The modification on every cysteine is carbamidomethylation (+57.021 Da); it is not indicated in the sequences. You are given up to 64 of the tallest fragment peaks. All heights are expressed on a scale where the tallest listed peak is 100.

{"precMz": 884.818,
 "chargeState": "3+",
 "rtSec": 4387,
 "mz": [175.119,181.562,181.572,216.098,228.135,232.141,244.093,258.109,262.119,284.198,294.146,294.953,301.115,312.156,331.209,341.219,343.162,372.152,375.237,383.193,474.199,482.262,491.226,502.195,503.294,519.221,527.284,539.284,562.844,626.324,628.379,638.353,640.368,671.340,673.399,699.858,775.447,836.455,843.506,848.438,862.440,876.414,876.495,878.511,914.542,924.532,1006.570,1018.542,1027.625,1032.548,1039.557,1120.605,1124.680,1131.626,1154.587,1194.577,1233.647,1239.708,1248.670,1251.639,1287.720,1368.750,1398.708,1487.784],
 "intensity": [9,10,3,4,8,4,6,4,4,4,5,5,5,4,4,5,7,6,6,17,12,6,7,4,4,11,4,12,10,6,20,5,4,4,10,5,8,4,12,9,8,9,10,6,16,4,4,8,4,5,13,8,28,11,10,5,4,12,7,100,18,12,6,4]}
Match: VQDLGSAISVTNVEDPLAK[Acetyl]K[Acetyl]QTVR
Assignment confidence: probable
Mods: acetylation on K19 and acetylation on K20
Chemical formula: C114H194N32O40
Cleavages seen: 13 of 23
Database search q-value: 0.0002
Protein: NAD-dependent histone deacetylase SIR2 (SIR2, P06700)
Protein positions: 196-219
Protein's organism: Saccharomyces cerevisiae
Precursor neutral mass: 2651.432 Da
Ion assignments: 175.119 is y1, 375.237 is y3, 503.294 is y4, 673.399 is y5, 843.506 is y6, 914.542 is y7, 1027.625 is y8, 1124.680 is y9, 562.844 is y9²⁺, 1239.708 is y10, 1368.750 is y11, 228.135 is b2, 343.162 is b3, 671.340 is b7, 216.098 is int GSA

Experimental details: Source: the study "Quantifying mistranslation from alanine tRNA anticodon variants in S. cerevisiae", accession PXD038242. Sample organism: Saccharomyces cerevisiae. Experimental condition: material: cells; medium: medium lacking leucine and uracil. The sample was digested using trypsin. The instrument in this experiment was Orbitrap Eclipse; ions were fragmented by HCD.